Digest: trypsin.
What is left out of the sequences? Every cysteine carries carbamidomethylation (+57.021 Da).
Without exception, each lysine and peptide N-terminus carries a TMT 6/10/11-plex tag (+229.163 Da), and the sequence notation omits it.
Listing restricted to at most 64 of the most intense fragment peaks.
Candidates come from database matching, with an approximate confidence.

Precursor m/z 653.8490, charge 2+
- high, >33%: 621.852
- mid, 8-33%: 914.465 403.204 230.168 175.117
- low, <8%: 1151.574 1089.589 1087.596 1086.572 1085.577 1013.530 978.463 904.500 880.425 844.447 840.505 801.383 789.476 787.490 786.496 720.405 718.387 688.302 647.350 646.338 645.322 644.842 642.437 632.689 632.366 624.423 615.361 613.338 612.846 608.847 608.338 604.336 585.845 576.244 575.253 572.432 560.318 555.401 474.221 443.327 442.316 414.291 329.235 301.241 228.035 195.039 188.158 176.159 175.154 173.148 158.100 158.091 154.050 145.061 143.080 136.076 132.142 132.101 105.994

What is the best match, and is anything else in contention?
VILSM(+15.99)DNNR [confident]

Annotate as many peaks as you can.
175.117 y1, 403.204 y3, 978.463 y8, 329.235 b1, 442.316 b2, 555.401 b3, 642.437 b4, 789.476 b5, 904.500 b6, 158.091 y1-NH3, 688.302 y6-CH4SO, 801.383 y7-CH4SO, 914.465 y8-CH4SO, 624.423 b4-H2O, 301.241 a1, 621.852 p-CH4SO²⁺, 644.842 p-H2O²⁺, 230.168 tag ion